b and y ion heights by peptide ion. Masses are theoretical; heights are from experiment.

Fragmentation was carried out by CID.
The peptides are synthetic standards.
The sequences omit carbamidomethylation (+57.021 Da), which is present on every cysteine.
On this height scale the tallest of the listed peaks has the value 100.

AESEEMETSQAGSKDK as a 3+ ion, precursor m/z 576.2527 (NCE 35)
201.087 5 b2
461.235 1 y9 2+
525.757 1 y10 2+
546.204 1 b5
591.277 2 y11 2+
655.798 6 y12 2+
720.320 3 y13 2+
763.836 100 y14 2+
820.416 2 y8
828.357 2 y15 2+

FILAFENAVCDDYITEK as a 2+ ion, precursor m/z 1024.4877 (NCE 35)
374.244 4 b3
377.203 21 y3
445.281 6 b4
490.287 9 y4
592.349 5 b5
653.350 9 y5
721.392 11 b6
728.817 2 y12 2+
768.377 11 y6
802.351 3 y13 2+
835.435 5 b7
837.869 8 y14 2+
883.404 21 y7
894.411 22 y15 2+
906.472 21 b8
950.953 1 y16 2+
1005.540 32 b9
1043.435 100 y8
1142.503 66 y9
1165.571 9 b10
1213.541 34 y10
1280.598 5 b11
1327.583 47 y11
1395.625 5 b12
1456.626 30 y12
1558.688 9 b13
1603.694 26 y13
1671.772 28 b14
1674.732 12 y14
1772.820 4 b15
1787.816 3 y15
1901.863 6 b16

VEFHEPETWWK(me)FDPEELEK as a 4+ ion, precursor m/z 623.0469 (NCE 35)
229.118 7 b2
259.645 2 y4 2+
321.648 2 b5 2+
370.174 2 b6 2+
372.692 4 y6 2+
389.239 3 y3
430.206 3 y7 2+
434.695 6 b7 2+
485.219 6 b8 2+
495.238 3 b11 3+
507.586 7 y11 3+
513.246 2 b4
518.282 5 y4
541.268 8 y12 3+
574.795 2 y9 2+
578.259 7 b9 2+
582.603 13 b13 3+
584.282 2 y13 3+
614.954 33 b14 3+
616.633 7 y14 3+
642.288 6 b5
647.325 2 y5
657.969 2 b15 3+
659.647 1 y15 3+
667.835 18 y10 2+
671.299 2 b10 2+
705.334 4 y16 3+
738.677 1 b17 3+
739.341 2 b6
742.354 3 b11 2+
744.377 18 y6
754.357 100 y17 3+
760.875 27 y11 2+
797.371 35 y18 3+
811.398 20 y12 2+
815.888 2 b12 2+
859.404 1 y7
868.384 6 b7
873.402 9 b13 2+
924.446 7 y14 2+
969.431 4 b8
986.449 2 b15 2+
988.967 2 y15 2+
1057.497 4 y16 2+